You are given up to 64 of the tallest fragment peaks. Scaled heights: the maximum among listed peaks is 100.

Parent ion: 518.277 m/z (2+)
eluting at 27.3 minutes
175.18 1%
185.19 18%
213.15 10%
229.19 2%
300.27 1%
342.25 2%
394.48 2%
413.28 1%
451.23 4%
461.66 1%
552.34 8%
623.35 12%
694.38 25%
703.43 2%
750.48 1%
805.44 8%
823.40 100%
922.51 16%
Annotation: 175.18 is y1 | 451.23 is y3 | 552.34 is y4 | 623.35 is y5 | 694.38 is y6 | 823.40 is y7 | 922.51 is y8 | 213.15 is b2 | 342.25 is b3 | 413.28 is b4 | 805.44 is y7-H2O | 185.19 is a2
Candidates, best first:
1) IVEAATFER (near certain)
Mods: none
Formula: C46H74N12O15
Monoisotopic mass: 1034.5397 Da
Backbone bonds with an ion: 7 of 8
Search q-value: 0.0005
Measured neutral mass: 1034.539 Da
Order taken from the database: F7-E8

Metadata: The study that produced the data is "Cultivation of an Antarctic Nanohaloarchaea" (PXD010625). Recorded for this sample: run type: fraction series; organism: Candidatus Nanohaloarchaeum antarcticus with Halorubrum lacusprofundi (enrichment co-culture); material: cells (whole cell protein extract); extract: SDS-PAGE gel slice, in-gel trypsin digest; fraction: gel slice 175-315 kDa. Proteins were subjected to digestion with trypsin. For these measurements the instrument was Orbitrap Fusion Lumos. The fragment scans are low resolution (about ±0.5 m/z).